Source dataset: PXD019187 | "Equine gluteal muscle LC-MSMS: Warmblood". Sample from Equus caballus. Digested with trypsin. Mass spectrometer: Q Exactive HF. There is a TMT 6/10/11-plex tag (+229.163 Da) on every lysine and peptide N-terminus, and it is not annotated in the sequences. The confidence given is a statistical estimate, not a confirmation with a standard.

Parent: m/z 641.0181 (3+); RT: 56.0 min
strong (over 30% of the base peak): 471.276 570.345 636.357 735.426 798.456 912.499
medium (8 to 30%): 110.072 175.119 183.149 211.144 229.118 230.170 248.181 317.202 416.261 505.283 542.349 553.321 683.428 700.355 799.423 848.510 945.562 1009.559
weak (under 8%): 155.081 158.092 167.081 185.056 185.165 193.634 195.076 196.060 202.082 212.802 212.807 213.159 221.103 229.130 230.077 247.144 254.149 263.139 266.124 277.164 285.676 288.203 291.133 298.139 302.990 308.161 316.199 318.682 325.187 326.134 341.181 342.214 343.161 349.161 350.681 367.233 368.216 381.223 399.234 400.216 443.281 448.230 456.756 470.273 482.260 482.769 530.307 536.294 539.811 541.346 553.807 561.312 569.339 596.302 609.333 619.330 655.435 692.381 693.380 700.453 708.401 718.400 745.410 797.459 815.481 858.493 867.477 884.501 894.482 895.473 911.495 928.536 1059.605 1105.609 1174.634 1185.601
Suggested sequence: SPGVIDNPLVM(ox)HQLR
Probability correct: 99%
Calculated monoisotopic mass: 1920.0454 Da
Matched intensity: 84%
Cleavages seen: 13 of 14
Neutral mass: 1920.032 Da
Order not fixed by the main ion series: P2-G3
Fragment matches:
y1: 175.119
y2: 288.203
y3: 416.261
y4: 553.321
y4²⁺: 277.164
y5: 700.355
y5²⁺: 350.681
y6: 799.423
y6²⁺: 400.216
y7²⁺: 456.756
y8²⁺: 505.283
b1: 317.202
b3: 471.276
b4: 570.345
b5: 683.428
b6: 798.456
b7: 912.499
b8: 1009.559
y1-NH3: 158.092
y3-NH3: 399.234
y4-NH3: 536.294
y5-CH4SO: 636.357
y5-CH4SO²⁺: 318.682
y6-CH4SO: 735.426
y6-CH4SO²⁺: 368.216
y7-CH4SO: 848.510
y8-CH4SO: 945.562
y9-CH4SO: 1059.605
y10-CH4SO: 1174.634
b7-H2O: 894.482
b7-NH3: 895.473
b9-NH3: 1105.609
a3: 443.281
a4: 542.349
a5: 655.435
a7: 884.501
PG internal: 155.081
PL-CO internal: 183.149
VI-CO internal: 185.165
DN-CO internal: 202.082
PL internal: 211.144
VI internal: 213.159
ID internal: 229.118
DN internal: 230.077
PGV internal: 254.149
HQ internal: 266.124
NPL internal: 325.187
IDN internal: 343.161
PGVI internal: 367.233
PGVID internal: 482.260
PGVIDN internal: 596.302
imm(H): 110.072
cleaved tag: 230.170